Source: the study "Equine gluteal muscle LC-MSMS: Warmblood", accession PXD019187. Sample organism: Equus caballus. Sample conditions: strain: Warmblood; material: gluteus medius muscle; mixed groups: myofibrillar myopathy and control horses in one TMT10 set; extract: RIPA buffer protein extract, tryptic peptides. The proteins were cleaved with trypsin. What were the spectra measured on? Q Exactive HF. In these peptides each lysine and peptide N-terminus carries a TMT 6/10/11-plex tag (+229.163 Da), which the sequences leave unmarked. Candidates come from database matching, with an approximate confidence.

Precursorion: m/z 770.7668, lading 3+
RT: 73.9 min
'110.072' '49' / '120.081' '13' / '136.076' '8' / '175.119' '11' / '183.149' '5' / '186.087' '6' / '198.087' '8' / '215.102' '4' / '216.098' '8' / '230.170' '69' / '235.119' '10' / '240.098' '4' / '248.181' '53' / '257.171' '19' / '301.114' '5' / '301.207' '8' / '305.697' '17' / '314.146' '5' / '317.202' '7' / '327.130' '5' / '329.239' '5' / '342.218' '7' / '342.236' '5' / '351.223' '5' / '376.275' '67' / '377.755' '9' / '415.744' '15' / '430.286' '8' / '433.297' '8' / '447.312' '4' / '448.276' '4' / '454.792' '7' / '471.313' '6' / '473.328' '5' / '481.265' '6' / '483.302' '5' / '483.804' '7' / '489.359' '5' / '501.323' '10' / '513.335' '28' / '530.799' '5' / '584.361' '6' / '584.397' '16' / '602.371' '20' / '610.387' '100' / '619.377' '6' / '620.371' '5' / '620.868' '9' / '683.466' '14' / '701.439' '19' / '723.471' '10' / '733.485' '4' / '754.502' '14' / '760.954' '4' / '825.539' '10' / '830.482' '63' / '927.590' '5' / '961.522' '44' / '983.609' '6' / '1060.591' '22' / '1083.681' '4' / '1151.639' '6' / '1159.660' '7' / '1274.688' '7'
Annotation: 110.072 [imm H], 186.087 [GQ internal], 215.102 [VD internal], 230.170 [whole tag], 235.119 [PH internal], 257.171 [y2²⁺], 301.114 [DGQ internal], 305.697 [y3²⁺], 314.146 [GQQ internal], 317.202 [b1], 376.275 [y1], 430.286 [b2], 473.328 [a3], 501.323 [b3], 513.335 [y2], 584.361 [b4-H2O], 602.371 [b4], 610.387 [y3], 701.439 [b5], 723.471 [y4], 830.482 [b6], 961.522 [b7], 1060.591 [b8], 1151.639 [y8], 1159.660 [b9], 1274.688 [b10]
Peptide: SIATVEMVVDGQQLPHK
Est. probability: 0.99
Next best: -
PTMs: only the fixed ones
Error: -1.4 ppm
Bonds covered: 14 of 16
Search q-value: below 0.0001
Order not fixed by the main ion series: G11-Q13